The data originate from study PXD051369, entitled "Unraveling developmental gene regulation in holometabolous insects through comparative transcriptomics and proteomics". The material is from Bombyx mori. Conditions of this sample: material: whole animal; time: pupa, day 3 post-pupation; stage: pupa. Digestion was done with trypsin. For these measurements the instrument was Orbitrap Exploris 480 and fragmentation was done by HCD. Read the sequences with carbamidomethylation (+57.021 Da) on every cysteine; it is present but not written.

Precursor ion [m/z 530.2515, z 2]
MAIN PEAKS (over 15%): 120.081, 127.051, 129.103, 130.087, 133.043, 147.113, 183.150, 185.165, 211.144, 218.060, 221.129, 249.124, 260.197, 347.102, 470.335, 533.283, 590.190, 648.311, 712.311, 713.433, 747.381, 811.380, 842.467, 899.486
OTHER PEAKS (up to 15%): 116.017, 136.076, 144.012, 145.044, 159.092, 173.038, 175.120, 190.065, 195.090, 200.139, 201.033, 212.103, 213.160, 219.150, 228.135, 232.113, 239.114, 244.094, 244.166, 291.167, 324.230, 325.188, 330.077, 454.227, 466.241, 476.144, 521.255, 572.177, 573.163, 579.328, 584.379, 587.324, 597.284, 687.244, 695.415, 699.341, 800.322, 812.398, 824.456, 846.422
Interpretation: TFVDFQM(ox)R
Conf.: very strong, 98%
Alternative assignments: nothing close
Mods: oxidation on M7
Monoisotopic mass: 1058.4855 Da
Precursor error: +2.8 ppm
Explained intensity: 31%
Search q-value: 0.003
Source protein: Trehalase (P32358)
Measured neutral mass: 1058.488 Da
Assignments:
120.081 imm F
175.120 y1+
221.129 a2+
249.124 b2+
533.283 y4-CH4SO+
597.284 y4+
648.311 y5-CH4SO+
712.311 y5+
747.381 y6-CH4SO+
811.380 y6+